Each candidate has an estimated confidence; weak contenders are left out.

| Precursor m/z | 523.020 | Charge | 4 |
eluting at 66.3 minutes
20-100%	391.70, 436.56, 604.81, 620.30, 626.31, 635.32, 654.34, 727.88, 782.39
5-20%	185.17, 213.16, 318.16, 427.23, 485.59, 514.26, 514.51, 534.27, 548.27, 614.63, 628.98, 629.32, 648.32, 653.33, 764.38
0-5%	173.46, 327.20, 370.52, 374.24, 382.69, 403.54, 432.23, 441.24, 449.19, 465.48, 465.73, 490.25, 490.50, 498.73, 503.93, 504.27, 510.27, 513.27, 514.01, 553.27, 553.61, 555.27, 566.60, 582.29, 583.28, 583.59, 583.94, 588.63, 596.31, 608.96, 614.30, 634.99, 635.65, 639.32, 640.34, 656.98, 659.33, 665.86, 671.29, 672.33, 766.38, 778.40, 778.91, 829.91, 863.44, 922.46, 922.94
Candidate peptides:
- LVNSSAHREDVVFTC[Carbamidomethyl]QVK (99%)
Modifications: carbamidomethylation on C15
Molecular formula: C89H145N27O29S
Theoretical neutral mass: 2088.0422 Da
Order not fixed by the main ion series: S4-D10, Q16-V17
Interpreted peaks: 185.17 (a2); 213.16 (b2); 318.16 (y5²⁺); 327.20 (b3); 370.52 (b10³⁺); 374.24 (y3); 382.69 (y6-H2O²⁺); 391.70 (y6²⁺); 403.54 (b11³⁺); 432.23 (y7-H2O²⁺); 436.56 (b12³⁺); 441.24 (y7²⁺); 485.59 (b13³⁺); 534.27 (y4); 555.27 (b10²⁺); 604.81 (b11²⁺); 626.31 (y16³⁺); 635.32 (y5); 648.32 (b17³⁺); 654.34 (b12²⁺); 659.33 (y17³⁺); 727.88 (b13²⁺); 764.38 (y6-H2O); 778.40 (b14²⁺); 782.39 (y6); 829.91 (y14-NH3²⁺); 863.44 (y7-H2O)

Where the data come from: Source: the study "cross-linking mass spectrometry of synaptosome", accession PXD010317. The sample material stems from Mus musculus. The sample: run type: fraction series; strain: C57BL/6; material: cerebellum; extract: synaptosome fraction; treatment: DSSO cross-linking; fraction: SCX fraction 19. The peptides come from proteins digested with trypsin. Acquisition details: instrument LTQ Orbitrap Elite, fragmentation CID.